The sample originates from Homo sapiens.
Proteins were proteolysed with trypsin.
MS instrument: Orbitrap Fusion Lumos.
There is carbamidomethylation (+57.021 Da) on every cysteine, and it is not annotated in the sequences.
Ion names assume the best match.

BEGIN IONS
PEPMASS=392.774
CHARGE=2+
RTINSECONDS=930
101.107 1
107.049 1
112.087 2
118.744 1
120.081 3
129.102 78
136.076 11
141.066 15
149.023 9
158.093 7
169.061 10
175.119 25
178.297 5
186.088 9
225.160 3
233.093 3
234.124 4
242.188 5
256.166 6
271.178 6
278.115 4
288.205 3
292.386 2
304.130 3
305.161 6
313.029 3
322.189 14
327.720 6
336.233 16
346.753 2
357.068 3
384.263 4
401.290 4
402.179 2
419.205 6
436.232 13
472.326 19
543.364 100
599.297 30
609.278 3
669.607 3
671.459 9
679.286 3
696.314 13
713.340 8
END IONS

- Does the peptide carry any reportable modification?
  Modifications to report: none.

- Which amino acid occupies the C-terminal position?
  R (arginine).

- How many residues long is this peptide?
  Residues: 7.

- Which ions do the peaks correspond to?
  y1 = 175.119; y2 = 288.205; y3 = 401.290; y4 = 472.326; y5 = 543.364; y6 = 671.459; y6++ = 336.233; b2 = 242.188; b4 = 384.263; y1-NH3 = 158.093; y2-NH3 = 271.178; y6-NH3++ = 327.720; b2-NH3 = 225.160; internal AAL = 256.166; imm(K) = 101.107; imm(R-NH3) = 112.087

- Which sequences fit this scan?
    LKAALIR 90%

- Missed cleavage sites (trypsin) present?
  Total missed: 1 (after K2).